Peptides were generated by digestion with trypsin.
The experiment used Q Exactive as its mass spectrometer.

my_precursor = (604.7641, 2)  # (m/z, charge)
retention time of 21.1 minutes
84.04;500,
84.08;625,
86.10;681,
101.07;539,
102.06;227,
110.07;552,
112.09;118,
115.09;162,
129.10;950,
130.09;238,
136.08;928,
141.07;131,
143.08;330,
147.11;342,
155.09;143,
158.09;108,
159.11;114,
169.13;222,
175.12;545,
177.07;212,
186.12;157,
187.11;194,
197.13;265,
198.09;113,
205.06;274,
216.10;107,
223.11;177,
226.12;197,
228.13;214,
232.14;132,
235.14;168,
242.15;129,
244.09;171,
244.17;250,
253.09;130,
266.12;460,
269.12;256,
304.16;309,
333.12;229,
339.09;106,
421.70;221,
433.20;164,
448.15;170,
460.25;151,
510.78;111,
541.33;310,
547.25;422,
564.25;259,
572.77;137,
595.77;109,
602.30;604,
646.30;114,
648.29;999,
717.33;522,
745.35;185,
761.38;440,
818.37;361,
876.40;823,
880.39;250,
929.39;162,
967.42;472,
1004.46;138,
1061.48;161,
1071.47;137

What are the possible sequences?
1. M(ox)GQDLTNEER	99%

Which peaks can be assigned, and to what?
648.29 y5
876.40 y7
86.10 Imm-L/I
175.12 y1
101.07 Imm-Q
84.04 Imm-E-18
761.38 y6
547.25 y4
304.16 y2
205.06 b2
269.12 b3-64
333.12 b3
102.06 Imm-E
177.07 a2
448.15 b4
433.20 y3
1061.48 y9
1004.46 y8
572.77 precursor-64(2+)
141.07 b2-64
112.09 Imm-R-17
158.09 y1-17